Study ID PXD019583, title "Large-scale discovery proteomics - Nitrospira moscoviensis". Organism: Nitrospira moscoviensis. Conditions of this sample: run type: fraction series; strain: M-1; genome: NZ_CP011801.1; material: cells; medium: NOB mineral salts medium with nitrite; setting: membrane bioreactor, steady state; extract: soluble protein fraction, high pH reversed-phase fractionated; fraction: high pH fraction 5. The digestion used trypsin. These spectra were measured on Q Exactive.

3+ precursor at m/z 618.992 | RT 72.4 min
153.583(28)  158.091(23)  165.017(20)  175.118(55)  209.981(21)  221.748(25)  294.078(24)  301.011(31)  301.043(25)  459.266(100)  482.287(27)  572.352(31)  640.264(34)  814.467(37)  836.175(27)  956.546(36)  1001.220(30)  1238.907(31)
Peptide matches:
1) ETQGNQIQAAELLGLNR (confidence 90%)
Chemical formula: C77H131N25O28; Matched intensity: 52%; Cleavages seen: 5 of 16; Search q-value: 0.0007; Organism: Nitrospira moscoviensis; Precursor neutral mass: 1853.954 Da
What each peak is:
| m/z | ion |
|---|---|
| 158.091 | y1-NH3 |
| 175.118 | y1 |
| 459.266 | y4 |
| 572.352 | y5 |
| 640.264 | b6-H2O |
| 814.467 | y7 |
| 956.546 | y9 |